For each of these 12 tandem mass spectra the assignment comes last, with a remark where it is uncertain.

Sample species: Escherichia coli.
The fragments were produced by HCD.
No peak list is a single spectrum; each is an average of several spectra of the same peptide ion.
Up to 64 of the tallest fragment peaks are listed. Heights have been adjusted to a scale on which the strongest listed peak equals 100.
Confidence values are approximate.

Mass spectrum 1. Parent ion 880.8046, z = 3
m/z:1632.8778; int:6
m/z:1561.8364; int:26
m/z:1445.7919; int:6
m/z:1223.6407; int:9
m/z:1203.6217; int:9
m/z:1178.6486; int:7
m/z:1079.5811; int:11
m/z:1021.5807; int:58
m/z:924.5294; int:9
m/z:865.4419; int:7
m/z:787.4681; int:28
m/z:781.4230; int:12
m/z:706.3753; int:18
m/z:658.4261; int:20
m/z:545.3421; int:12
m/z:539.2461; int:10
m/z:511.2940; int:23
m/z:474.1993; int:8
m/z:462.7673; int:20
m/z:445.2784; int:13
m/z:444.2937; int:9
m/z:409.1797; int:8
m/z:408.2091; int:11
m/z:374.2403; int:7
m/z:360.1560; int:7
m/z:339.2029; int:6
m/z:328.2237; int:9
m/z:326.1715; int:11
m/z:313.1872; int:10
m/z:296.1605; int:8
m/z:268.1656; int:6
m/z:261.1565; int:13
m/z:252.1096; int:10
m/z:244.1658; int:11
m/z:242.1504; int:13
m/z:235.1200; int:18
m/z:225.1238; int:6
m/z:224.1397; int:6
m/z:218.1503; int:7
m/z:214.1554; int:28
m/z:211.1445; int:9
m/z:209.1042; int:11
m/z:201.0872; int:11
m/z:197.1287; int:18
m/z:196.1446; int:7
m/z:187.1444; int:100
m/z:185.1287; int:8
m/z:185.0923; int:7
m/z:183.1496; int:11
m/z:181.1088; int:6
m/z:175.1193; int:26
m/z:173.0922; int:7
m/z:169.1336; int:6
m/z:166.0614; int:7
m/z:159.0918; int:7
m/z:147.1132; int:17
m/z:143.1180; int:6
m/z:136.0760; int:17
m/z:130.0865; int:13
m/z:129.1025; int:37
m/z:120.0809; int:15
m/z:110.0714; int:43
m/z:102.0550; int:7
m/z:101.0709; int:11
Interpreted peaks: 101.0709 = Imm-Q; 102.0550 = Imm-E; 110.0714 = Imm-H; 173.0922 = int. TA; 175.1193 = y(1); 181.1088 = int. HA-CO; 183.1496 = int. PI-CO; 185.1287 = int. LA; 187.1444 = a(2); 197.1287 = b(2)-H2O; 201.0872 = int. AE; 209.1042 = int. HA; 211.1445 = int. PI; 214.1554 = int. IQ-CO; 235.1200 = int. PH; 242.1504 = int. IQ; 328.2237 = b(3); 339.2029 = int. PIQ; 409.1797 = int. AEHA; 444.2937 = y(4); 462.7673 = y(8)²⁺; 511.2940 = y(9)²⁺; 545.3421 = y(5); 658.4261 = y(6); 781.4230 = y(14)²⁺; 787.4681 = y(7); 924.5294 = y(8); 1021.5807 = y(9); 1079.5811 = b(10); 1223.6407 = y(11); 1561.8364 = y(14); 1632.8778 = y(15)
Suggested sequence: TILETLAEHAPIQSDPHELTAVVR
Probability correct: 90%
Species: Escherichia coli

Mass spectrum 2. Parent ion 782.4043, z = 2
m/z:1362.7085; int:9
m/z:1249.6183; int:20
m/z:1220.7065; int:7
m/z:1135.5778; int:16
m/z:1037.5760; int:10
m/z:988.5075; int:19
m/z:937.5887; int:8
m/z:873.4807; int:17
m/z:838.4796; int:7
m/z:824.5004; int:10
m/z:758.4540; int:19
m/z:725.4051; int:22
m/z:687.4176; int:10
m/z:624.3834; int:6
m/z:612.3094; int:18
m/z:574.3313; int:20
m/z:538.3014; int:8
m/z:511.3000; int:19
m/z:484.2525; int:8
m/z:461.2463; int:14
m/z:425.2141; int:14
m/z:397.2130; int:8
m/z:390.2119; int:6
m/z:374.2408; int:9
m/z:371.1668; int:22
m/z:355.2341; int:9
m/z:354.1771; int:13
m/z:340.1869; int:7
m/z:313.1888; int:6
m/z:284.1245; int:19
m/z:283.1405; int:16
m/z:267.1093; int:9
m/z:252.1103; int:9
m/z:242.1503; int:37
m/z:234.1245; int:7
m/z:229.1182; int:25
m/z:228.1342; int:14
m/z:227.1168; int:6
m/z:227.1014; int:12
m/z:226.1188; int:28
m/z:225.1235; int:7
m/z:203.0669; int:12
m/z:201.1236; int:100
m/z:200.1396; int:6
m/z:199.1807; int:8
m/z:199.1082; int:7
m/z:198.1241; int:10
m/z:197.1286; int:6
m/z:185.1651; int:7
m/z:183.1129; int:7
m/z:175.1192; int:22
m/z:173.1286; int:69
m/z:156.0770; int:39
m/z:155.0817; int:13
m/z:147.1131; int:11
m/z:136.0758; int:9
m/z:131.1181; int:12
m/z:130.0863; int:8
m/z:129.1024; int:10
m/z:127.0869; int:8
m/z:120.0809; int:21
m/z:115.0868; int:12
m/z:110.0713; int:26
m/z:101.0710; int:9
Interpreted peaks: 120.0809 = Imm-F; 173.1286 = a(2); 175.1192 = y(1); 183.1129 = b(2)-H2O; 201.1236 = b(2); 313.1888 = int. IAAG; 390.2119 = y(4); 461.2463 = y(5); 574.3313 = y(6); 687.4176 = y(7); 758.4540 = y(8); 873.4807 = y(9); 988.5075 = y(10); 1135.5778 = y(11)
Suggested sequence: TVIN(deam)FDN(deam)AIIAAGSR
Probability correct: 99%
Species: Escherichia coli

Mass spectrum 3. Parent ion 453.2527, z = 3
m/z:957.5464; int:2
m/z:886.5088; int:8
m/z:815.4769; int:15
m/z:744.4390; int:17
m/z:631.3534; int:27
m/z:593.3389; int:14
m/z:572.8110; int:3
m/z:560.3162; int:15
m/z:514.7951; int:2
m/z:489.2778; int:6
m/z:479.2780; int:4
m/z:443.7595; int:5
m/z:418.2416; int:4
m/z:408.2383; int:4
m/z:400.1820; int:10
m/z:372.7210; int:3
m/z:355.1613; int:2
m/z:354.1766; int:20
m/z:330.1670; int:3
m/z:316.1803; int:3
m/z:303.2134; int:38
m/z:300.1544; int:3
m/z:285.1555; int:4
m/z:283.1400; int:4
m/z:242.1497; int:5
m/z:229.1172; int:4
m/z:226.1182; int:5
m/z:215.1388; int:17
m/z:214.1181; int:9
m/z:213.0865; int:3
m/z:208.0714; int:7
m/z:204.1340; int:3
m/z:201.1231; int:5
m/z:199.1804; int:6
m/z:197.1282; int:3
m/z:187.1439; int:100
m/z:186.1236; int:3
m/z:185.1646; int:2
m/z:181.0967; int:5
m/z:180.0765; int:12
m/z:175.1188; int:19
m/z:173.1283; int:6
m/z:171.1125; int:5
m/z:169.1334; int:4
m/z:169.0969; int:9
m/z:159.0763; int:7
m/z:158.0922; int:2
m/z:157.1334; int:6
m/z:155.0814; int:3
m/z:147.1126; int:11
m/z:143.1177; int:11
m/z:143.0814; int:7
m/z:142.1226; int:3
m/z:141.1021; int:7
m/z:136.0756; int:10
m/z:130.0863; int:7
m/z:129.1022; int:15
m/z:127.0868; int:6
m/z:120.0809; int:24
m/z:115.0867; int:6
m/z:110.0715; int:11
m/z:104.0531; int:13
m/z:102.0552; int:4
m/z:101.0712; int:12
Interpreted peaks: 115.0867 = int. AA-CO; 143.0814 = int. AA; 158.0922 = y(1)-NH3; 175.1188 = y(1); 187.1439 = a(2); 197.1282 = b(2)-H2O; 201.1231 = int. LD-CO; 214.1181 = int. AAA; 215.1388 = b(2); 229.1172 = int. LD; 285.1555 = int. AAAA; 300.1544 = int. LDA; 303.2134 = y(2); 316.1803 = y(6)²⁺; 330.1670 = b(3); 372.7210 = y(7)²⁺; 408.2383 = y(8)²⁺; 418.2416 = y(3); 443.7595 = y(9)²⁺; 479.2780 = y(10)²⁺; 489.2778 = y(4); 514.7951 = y(11)²⁺; 560.3162 = y(5); 631.3534 = y(6); 744.4390 = y(7); 815.4769 = y(8); 886.5088 = y(9); 957.5464 = y(10)
Suggested sequence: TLDAAAALAAAN(deam)KR
Probability correct: 99%
Species: Escherichia coli

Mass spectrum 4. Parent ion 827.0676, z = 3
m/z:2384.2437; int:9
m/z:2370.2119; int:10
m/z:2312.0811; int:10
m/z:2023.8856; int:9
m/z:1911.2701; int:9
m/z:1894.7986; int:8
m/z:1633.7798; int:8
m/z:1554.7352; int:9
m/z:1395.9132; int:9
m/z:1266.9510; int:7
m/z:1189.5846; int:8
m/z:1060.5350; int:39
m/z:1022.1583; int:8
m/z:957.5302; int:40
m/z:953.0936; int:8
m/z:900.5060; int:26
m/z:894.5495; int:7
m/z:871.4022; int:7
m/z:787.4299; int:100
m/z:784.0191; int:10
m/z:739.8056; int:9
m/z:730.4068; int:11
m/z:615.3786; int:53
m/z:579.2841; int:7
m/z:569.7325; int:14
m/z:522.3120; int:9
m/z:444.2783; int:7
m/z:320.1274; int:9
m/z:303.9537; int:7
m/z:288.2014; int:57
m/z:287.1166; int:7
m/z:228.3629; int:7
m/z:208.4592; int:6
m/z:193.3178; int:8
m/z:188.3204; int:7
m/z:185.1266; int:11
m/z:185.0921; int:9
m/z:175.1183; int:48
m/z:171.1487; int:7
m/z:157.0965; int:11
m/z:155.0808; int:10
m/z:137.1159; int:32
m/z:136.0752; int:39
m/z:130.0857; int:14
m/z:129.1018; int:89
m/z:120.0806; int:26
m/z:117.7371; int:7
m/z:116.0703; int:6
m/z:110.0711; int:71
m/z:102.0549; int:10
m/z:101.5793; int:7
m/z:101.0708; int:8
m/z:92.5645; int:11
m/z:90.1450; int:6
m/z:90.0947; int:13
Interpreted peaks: 102.0549 = Imm-E; 110.0711 = Imm-H; 157.0965 = b(3)-H2O²⁺; 175.1183 = y(1); 185.0921 = b(2)-H2O; 288.2014 = y(2); 444.2783 = b(4); 579.2841 = b(10)-H2O²⁺; 615.3786 = y(5); 730.4068 = y(6); 787.4299 = y(7); 900.5060 = y(8); 957.5302 = y(9); 1060.5350 = y(10); 1189.5846 = y(11)
Suggested sequence: TTKLHVHDENN(deam)ECGIGDVVEIR
Probability correct: 45%
Lower-ranked matches: TTKLHVHDEN(deam)NECGIGDVVEIR, 40%
Species: Escherichia coli

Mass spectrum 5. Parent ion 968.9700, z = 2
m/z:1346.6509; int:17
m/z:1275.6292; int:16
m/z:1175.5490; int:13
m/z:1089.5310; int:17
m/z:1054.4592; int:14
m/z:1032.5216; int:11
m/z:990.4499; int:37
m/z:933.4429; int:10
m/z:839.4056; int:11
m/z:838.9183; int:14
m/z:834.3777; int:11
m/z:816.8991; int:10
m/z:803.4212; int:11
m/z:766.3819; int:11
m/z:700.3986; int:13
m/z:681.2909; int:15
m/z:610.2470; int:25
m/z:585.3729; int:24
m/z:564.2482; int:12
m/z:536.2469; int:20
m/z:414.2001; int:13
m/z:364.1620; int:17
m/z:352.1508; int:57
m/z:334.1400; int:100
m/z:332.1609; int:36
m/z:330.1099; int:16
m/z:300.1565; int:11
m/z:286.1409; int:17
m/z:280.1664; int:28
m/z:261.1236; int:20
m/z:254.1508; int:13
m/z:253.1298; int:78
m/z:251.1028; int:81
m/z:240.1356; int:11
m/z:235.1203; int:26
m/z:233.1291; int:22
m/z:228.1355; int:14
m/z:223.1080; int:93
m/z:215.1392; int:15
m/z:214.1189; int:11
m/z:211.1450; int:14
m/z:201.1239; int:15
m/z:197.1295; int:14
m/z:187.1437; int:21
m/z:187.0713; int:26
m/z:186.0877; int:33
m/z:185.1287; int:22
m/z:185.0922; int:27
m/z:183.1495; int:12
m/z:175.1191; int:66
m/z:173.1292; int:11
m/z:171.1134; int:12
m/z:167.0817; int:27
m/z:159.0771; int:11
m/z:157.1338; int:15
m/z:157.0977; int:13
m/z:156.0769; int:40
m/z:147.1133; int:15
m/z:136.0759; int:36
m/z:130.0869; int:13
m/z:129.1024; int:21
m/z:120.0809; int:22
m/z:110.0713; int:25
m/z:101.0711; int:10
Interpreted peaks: 110.0713 = Imm-H; 136.0759 = Imm-Y; 156.0769 = y(1); 223.1080 = a(2); 235.1203 = y(2)-H2O; 251.1028 = b(2); 253.1298 = y(2); 300.1565 = int. DAL; 332.1609 = int. PYA; 334.1400 = b(3)-H2O; 352.1508 = b(3); 364.1620 = y(3)-H2O; 610.2470 = int. PYAYD; 681.2909 = int. PYAYDA; 1175.5490 = y(10)
Suggested sequence: SYTLPSLPYAYDALEPH
Probability correct: 90%
Species: Escherichia coli

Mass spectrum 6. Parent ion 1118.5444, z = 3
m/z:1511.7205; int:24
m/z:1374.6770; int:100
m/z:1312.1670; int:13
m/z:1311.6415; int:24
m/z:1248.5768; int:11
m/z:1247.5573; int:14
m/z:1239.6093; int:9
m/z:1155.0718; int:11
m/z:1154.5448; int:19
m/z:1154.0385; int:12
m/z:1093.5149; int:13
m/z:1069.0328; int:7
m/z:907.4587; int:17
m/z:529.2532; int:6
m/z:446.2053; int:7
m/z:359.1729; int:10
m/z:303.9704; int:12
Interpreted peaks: 359.1729 = b(3); 446.2053 = b(4); 529.2532 = b(5)-H2O; 907.4587 = y(8); 1093.5149 = y(10); 1154.0385 = y(21)²⁺; 1154.5448 = y(21)²⁺ isotope; 1374.6770 = y(13); 1511.7205 = y(14)
Suggested sequence: TAWSTSVGSGIGNFYSNLHPALADNVVYAADR
Probability correct: 60%

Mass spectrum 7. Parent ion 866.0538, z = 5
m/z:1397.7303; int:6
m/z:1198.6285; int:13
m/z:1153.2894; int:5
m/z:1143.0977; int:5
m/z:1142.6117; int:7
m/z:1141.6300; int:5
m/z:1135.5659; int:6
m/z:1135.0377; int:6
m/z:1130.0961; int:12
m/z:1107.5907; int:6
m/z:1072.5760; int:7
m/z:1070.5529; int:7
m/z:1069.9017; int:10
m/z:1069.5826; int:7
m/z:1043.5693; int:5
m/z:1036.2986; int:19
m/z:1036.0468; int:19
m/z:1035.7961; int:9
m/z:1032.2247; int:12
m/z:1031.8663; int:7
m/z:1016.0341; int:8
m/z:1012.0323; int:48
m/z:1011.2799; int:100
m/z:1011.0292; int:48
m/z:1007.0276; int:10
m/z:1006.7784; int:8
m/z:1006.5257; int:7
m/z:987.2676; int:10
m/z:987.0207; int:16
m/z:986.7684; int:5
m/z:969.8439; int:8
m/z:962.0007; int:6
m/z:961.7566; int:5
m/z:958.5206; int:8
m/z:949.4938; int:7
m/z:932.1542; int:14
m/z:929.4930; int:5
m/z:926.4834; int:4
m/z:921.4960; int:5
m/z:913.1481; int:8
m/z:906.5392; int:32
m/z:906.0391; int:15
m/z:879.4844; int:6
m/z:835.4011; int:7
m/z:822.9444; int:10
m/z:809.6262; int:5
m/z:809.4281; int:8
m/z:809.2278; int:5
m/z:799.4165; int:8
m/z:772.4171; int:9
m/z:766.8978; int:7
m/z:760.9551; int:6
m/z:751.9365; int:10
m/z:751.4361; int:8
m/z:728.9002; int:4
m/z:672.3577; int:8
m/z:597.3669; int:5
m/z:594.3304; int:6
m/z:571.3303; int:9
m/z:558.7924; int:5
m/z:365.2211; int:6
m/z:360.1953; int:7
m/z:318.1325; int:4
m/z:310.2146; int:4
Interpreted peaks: 365.2211 = b(4)-H2O; 571.3303 = y(10)²⁺; 672.3577 = y(12)²⁺; 728.9002 = y(13)²⁺; 772.4171 = y(14)²⁺; 799.4165 = y(22)³⁺; 822.9444 = y(15)²⁺; 879.4844 = y(16)²⁺; 913.1481 = y(25)³⁺; 932.1542 = y(26)³⁺; 958.5206 = y(18)²⁺; 969.8439 = y(27)³⁺; 1007.0276 = y(19)-H2O²⁺; 1016.0341 = y(19)²⁺; 1031.8663 = y(29)³⁺; 1069.5826 = y(30)³⁺; 1069.9017 = y(30)³⁺ isotope; 1072.5760 = y(20)²⁺; 1130.0961 = y(21)²⁺; 1141.6300 = y(10); 1198.6285 = y(22)²⁺; 1397.7303 = y(26)²⁺
Suggested sequence: SVVPTEAGEHLLSVLGPMLHDIDSALTSLSDLQNRPSGTIR
Probability correct: 90%

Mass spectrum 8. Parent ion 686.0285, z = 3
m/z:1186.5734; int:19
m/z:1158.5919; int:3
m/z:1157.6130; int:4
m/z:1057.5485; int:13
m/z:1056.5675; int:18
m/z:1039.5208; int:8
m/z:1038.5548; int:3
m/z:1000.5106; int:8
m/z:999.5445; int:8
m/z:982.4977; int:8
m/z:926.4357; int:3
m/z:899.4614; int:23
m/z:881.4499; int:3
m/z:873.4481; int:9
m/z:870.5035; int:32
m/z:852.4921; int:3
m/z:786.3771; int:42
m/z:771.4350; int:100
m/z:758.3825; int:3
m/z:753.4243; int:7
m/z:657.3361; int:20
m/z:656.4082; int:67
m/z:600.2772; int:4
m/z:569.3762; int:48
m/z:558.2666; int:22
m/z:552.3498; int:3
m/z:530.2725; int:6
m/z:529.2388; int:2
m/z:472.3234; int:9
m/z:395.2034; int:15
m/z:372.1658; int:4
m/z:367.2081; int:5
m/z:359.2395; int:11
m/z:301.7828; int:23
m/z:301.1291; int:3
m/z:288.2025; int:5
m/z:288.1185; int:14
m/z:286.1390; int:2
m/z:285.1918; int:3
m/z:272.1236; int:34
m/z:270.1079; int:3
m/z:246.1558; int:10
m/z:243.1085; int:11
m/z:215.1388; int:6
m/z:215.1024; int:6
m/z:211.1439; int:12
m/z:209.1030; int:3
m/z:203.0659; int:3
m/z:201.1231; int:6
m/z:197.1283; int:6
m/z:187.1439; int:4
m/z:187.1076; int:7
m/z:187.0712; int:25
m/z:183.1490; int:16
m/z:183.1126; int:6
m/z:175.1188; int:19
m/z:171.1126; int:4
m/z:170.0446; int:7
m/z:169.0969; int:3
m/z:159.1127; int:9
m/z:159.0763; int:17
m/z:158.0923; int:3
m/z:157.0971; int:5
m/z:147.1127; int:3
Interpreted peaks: 158.0923 = y(1)-NH3; 159.0763 = int. TG; 159.1127 = a(2); 169.0969 = b(2)-H2O; 171.1126 = int. VA; 175.1188 = y(1); 183.1490 = int. PL-CO; 187.0712 = int. GE; 187.1076 = b(2); 187.1439 = int. LT-CO; 197.1283 = int. LT-H2O; 203.0659 = int. DS; 209.1030 = int. AH; 211.1439 = int. PL; 215.1024 = int. VD; 215.1388 = int. LT; 246.1558 = y(2); 270.1079 = int. TGE-H2O; 285.1918 = y(5)²⁺; 286.1390 = int. GEV; 288.1185 = int. TGE; 301.1291 = int. HY; 359.2395 = y(3); 367.2081 = a(4); 372.1658 = int. AHY; 395.2034 = b(4); 472.3234 = y(4); 529.2388 = int. HYVE; 530.2725 = a(5); 552.3498 = y(5)-NH3; 558.2666 = b(5); 569.3762 = y(5); 656.4082 = y(6); 657.3361 = b(6); 753.4243 = y(7)-H2O; 758.3825 = a(7); 771.4350 = y(7); 786.3771 = b(7); 852.4921 = y(8)-H2O; 870.5035 = y(8); 881.4499 = b(8)-H2O; 899.4614 = b(8); 982.4977 = b(9)-H2O; 999.5445 = y(9); 1000.5106 = b(9); 1038.5548 = y(10)-H2O; 1039.5208 = b(10)-H2O; 1056.5675 = y(10); 1157.6130 = y(11); 1158.5919 = a(11); 1186.5734 = b(11)
Suggested sequence: SVAHYVELTGEVDSPLLAR
Probability correct: 99%
Species: Escherichia coli

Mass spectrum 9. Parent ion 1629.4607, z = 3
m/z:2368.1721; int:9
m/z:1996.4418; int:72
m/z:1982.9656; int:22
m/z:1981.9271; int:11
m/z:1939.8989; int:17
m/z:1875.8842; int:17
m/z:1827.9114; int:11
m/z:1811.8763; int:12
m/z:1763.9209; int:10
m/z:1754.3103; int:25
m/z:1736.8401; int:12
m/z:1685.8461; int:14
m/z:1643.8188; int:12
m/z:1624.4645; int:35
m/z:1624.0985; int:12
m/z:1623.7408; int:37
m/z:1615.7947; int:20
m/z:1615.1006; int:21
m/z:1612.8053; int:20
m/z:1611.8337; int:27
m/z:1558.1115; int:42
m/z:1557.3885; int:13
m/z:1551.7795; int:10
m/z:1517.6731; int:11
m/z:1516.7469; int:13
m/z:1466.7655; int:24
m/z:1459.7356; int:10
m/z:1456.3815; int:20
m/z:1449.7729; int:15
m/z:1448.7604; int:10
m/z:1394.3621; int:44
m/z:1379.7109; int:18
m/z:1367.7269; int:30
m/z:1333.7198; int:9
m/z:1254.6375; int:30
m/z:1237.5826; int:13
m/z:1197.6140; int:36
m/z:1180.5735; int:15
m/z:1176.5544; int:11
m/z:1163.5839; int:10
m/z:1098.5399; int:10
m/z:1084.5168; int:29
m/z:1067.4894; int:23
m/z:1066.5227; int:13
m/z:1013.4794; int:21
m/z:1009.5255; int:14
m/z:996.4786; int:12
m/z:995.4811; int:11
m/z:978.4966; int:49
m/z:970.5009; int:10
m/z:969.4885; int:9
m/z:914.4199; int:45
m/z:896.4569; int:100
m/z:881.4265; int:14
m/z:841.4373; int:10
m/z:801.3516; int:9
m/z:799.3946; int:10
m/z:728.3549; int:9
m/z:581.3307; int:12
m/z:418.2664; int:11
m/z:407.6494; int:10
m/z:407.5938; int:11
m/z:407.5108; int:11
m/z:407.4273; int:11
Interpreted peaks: 418.2664 = y(4); 581.3307 = y(5); 799.3946 = y(7); 896.4569 = y(8); 969.4885 = y(17)-H2O²⁺; 978.4966 = y(17)²⁺; 1009.5255 = y(9); 1163.5839 = y(21)²⁺; 1180.5735 = b(22)-NH3²⁺; 1379.7109 = y(12); 1516.7469 = b(29)²⁺; 1517.6731 = b(14); 1551.7795 = y(14); 1623.7408 = parent-NH3³⁺; 1624.0985 = parent-NH3³⁺ isotope; 1754.3103 = b(33)²⁺; 1827.9114 = y(33)²⁺
Suggested sequence: TDTSDADGQIVEERPVTFSAEQLAAALDTFRGDIEQIPSMYSALK
Probability correct: 90%
Species: Escherichia coli

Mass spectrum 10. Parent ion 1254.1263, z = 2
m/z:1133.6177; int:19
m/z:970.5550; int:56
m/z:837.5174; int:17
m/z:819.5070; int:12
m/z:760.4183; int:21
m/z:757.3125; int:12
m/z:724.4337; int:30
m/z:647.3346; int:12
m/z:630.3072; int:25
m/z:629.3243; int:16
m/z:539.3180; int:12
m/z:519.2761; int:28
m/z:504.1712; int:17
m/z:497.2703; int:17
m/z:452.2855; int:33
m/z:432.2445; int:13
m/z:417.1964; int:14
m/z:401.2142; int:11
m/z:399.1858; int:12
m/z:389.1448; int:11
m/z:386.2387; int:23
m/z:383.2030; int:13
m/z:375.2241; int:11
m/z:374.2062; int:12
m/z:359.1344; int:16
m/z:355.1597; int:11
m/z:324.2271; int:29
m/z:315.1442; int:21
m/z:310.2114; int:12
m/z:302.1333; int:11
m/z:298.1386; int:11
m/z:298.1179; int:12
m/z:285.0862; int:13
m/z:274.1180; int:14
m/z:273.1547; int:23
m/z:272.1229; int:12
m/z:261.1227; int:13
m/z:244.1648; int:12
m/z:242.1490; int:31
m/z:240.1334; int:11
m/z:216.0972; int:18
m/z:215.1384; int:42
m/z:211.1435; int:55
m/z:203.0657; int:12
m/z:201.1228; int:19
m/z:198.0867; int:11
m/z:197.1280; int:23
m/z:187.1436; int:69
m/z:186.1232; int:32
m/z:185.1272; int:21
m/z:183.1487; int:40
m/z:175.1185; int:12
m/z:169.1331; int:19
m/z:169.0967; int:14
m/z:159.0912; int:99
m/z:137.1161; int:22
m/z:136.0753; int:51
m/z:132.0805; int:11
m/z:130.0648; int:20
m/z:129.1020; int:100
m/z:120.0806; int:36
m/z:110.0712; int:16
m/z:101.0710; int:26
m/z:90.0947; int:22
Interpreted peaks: 101.0710 = Imm-Q; 136.0753 = Imm-Y; 159.0912 = Imm-W; 187.1436 = a(2); 197.1280 = b(2)-H2O; 215.1384 = b(2); 272.1229 = int. DGV; 273.1547 = int. SGK; 324.2271 = int. PLL; 359.1344 = int. WDG; 374.2062 = int. YPL; 375.2241 = y(3); 386.2387 = int. SGKL; 389.1448 = int. SDW; 399.1858 = b(4)-H2O; 401.2142 = int. QSGK; 417.1964 = b(4); 432.2445 = y(4); 452.2855 = int. PLLQ; 504.1712 = int. SDWD; 519.2761 = y(5); 539.3180 = int. PLLQS; 629.3243 = y(6)-H2O; 630.3072 = y(6)-NH3; 647.3346 = y(6); 757.3125 = b(7)-H2O; 760.4183 = y(7); 970.5550 = y(9); 1133.6177 = y(10)
Suggested sequence: TLSDWDGVWQSVYPLLQSGKLD
Probability correct: 90%
Species: Escherichia coli

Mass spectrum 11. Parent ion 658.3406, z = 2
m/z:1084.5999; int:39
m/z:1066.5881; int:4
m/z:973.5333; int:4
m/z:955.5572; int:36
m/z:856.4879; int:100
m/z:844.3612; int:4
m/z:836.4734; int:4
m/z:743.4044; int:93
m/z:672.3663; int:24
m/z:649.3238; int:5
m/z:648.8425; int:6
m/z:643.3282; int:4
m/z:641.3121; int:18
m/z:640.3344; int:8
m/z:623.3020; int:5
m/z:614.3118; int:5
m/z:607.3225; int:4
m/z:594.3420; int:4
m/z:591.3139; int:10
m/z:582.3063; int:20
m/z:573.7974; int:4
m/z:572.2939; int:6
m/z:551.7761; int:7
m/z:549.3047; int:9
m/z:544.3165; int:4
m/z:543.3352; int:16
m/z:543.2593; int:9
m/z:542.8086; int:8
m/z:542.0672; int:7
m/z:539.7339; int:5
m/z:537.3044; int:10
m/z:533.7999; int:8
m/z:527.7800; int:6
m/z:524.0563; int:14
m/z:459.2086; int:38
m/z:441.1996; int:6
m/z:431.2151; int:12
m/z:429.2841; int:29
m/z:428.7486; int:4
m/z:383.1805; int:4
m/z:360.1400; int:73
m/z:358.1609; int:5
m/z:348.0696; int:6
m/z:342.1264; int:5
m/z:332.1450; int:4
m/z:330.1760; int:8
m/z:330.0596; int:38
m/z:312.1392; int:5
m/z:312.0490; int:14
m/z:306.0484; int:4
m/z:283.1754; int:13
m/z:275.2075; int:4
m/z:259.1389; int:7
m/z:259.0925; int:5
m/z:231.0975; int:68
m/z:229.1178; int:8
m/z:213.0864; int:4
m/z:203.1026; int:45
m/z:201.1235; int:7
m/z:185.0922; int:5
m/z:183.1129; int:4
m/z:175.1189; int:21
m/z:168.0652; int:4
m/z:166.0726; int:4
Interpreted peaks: 203.1026 = a(2); 213.0864 = b(2)-H2O; 231.0975 = b(2); 275.2075 = y(2); 283.1754 = int. PGK; 332.1450 = a(3); 342.1264 = b(3)-H2O; 358.1609 = int. EEV; 360.1400 = b(3); 429.2841 = y(4); 431.2151 = a(4); 441.1996 = b(4)-H2O; 459.2086 = b(4); 572.2939 = b(5); 643.3282 = b(6)
Suggested sequence: TEEVIAEN(deam)PGKK
Probability correct: 99%
Species: Escherichia coli

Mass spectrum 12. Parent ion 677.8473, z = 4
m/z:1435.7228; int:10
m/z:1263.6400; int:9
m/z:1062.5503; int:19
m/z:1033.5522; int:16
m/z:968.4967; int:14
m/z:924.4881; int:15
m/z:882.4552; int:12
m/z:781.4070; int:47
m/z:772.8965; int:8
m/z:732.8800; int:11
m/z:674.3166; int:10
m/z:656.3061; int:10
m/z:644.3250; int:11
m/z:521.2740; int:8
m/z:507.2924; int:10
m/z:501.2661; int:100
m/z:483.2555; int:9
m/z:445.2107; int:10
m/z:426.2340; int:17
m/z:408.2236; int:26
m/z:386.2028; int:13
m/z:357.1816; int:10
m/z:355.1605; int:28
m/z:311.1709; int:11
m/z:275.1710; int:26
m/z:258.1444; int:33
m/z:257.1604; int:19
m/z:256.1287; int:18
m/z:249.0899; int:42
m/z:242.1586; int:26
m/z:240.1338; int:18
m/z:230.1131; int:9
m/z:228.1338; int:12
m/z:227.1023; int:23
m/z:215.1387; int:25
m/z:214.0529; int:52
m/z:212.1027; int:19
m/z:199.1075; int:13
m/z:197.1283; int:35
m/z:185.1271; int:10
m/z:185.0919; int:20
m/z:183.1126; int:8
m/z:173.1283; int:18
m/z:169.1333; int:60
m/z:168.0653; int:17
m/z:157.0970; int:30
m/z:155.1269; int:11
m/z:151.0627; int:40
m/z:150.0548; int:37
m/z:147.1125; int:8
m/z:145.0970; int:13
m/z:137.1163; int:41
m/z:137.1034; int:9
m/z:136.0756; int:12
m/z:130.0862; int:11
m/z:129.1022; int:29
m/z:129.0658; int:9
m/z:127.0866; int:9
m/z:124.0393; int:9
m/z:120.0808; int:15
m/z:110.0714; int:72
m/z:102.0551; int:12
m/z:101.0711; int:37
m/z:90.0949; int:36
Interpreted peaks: 101.0711 = Imm-Q; 102.0551 = Imm-E; 110.0714 = Imm-H; 129.1022 = y(1)-H2O; 130.0862 = y(1)-NH3; 147.1125 = y(1); 185.0919 = b(2)-CH4SO; 249.0899 = b(2); 257.1604 = y(2)-H2O; 258.1444 = y(2)-NH3; 275.1710 = y(2); 355.1605 = int. PEQ; 386.2028 = y(3)-H2O; 426.2340 = int. PVQT; 445.2107 = b(4); 483.2555 = y(4)-H2O; 501.2661 = y(4); 521.2740 = y(15)³⁺; 656.3061 = b(6)-H2O; 674.3166 = b(6); 732.8800 = y(14)²⁺; 772.8965 = y(15)-NH3²⁺; 781.4070 = y(15)²⁺; 882.4552 = y(17)²⁺; 968.4967 = y(19)²⁺
Suggested sequence: TM(ox)PVQTVTATTPSGSRPAVTAHPEQK
Probability correct: 90%
Species: Escherichia coli